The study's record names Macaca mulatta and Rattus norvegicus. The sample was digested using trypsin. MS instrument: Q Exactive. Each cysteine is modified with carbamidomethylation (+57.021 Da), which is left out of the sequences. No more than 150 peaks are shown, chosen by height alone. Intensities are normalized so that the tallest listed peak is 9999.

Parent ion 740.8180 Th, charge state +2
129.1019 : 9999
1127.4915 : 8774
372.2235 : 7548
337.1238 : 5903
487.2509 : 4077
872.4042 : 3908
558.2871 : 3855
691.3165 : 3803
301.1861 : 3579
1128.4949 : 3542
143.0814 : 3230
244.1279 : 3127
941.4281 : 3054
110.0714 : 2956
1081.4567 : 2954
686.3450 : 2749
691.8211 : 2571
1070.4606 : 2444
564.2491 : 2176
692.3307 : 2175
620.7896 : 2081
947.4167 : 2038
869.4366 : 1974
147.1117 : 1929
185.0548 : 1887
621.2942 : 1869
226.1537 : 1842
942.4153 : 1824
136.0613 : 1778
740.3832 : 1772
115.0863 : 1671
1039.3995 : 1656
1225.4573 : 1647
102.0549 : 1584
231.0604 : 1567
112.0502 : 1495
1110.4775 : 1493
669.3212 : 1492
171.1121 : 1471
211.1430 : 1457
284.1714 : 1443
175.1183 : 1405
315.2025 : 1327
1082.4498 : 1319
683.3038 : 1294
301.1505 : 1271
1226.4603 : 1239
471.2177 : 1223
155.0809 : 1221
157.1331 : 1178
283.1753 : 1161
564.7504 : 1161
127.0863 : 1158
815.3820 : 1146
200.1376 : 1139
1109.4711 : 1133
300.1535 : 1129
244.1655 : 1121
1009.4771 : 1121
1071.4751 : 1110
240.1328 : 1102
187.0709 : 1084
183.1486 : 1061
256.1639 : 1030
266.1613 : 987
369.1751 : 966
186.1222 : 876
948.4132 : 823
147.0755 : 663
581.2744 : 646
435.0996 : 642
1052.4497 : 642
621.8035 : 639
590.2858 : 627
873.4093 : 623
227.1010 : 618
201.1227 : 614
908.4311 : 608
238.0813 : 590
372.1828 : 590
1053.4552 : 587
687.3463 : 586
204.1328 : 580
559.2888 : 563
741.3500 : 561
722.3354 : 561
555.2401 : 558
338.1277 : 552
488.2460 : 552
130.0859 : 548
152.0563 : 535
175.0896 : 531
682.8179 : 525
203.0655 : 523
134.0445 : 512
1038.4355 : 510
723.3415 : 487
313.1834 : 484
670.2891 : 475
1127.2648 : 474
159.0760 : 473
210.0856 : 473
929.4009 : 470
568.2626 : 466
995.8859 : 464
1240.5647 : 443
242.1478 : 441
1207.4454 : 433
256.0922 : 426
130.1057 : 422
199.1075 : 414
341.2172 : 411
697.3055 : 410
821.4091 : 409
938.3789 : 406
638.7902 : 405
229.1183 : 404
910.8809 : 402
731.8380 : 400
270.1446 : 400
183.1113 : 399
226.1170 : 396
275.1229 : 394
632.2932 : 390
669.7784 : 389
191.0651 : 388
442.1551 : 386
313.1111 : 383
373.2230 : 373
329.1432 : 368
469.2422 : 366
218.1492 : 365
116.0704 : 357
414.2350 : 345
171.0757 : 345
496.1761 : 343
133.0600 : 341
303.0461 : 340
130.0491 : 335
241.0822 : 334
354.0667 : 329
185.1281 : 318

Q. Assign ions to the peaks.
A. y2 +KA = 218.1492, y3 +P = 315.2025, y4 +G = 372.2235, y5 +D = 487.2509, y6 +A = 558.2871, y7 +Q = 686.3450, y8 +E = 815.3820, y9 +G = 872.4042, y10 +S(ph) = 1039.3995, y12 +GE = 1225.4573, y13^2+ +L = 669.7784, b2 +AA = 143.0814, b3 +L = 256.1639, b4 +G = 313.1834, y2-H2O = 200.1376, y2-NH3 = 201.1227, y5-H2O = 469.2422, y7-NH3 = 669.3212, y10-H3PO4 = 941.4281, y10-H3PO4^2+ = 471.2177, y11-H3PO4 = 1070.4606, y12-H3PO4 = 1127.4915, y12-H2O = 1207.4454, y12-H3PO4^2+ = 564.2491, y13-H3PO4 = 1240.5647, y13-H3PO4^2+ = 620.7896, b7-H3PO4 = 568.2626, b8-H3PO4 = 697.3055, a2 = 115.0863, int ALG = 242.1478, int GPK = 283.1753, int LGE = 300.1535, int EQA = 329.1432, int GES(ph) = 354.0667, imm. E = 102.0549, y4 13C = 373.2230, y6 13C = 559.2888, y12-H3PO4^2+ 13C = 564.7504, y13-H3PO4^2+ 13C = 621.2942, y7 13C = 687.3463, y9 13C = 873.4093, y12-H3PO4 13C = 1128.4949, y12 13C = 1226.4603

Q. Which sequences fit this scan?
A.
* AALGES(ph)GEQADGPKA (99%)